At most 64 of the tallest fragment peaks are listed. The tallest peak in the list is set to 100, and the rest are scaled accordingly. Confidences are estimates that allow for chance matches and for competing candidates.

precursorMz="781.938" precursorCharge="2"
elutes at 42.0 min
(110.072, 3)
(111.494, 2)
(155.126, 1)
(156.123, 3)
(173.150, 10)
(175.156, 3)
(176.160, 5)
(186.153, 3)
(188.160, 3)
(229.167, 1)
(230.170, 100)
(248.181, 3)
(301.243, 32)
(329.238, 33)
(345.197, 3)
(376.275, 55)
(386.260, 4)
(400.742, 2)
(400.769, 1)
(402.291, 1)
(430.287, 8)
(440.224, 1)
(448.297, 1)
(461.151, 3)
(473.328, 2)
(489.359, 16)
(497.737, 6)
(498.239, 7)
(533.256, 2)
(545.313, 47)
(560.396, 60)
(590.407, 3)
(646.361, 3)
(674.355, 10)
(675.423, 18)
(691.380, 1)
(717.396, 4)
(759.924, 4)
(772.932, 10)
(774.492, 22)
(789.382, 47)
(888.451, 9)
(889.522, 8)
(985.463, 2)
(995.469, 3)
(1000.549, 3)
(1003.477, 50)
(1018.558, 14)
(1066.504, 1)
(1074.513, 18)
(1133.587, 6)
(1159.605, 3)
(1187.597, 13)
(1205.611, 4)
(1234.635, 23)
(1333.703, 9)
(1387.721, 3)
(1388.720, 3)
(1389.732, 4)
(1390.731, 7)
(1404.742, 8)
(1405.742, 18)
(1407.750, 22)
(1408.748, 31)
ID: [TMT6plex]-VTDEDVDALK[TMT6plex]
Assignment confidence: very high, 99%
Other candidates: nothing close
Chemical formula: C62[13C]8H117N13[15N]2O24
Calculated monoisotopic mass: 1561.8605 Da
Explained intensity: 76%
Bonds covered: 9 of 9
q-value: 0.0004
Protein match: Ankycorbin (Rai14, Q5U312)
Organism: Rattus norvegicus
Neutral mass: 1561.861 Da
Order not fixed by the main ion series: none
Ions assigned:
230.170	whole tag
560.396	y(3)
376.275	y(1)
1003.477	b(7)
545.313	b(3)
789.382	b(5)
329.238	b(1)
301.243	a(1)
1234.635	y(9)
774.492	y(5)
1074.513	b(8)
675.423	y(4)
489.359	y(2)
1018.558	y(7)
1187.597	b(9)
674.355	b(4)
772.932	parent-H2O²⁺
888.451	b(6)
430.287	b(2)
889.522	y(6)
1133.587	y(8)
1159.605	a(9)
1000.549	y(7)-H2O
461.151	internal TDED
646.361	a(4)
985.463	b(7)-H2O
402.291	a(2)

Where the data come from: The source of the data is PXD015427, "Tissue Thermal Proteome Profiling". The biological material was derived from Rattus norvegicus. The proteins were cleaved with trypsin. MS instrument: Q Exactive | fragmentation: HCD.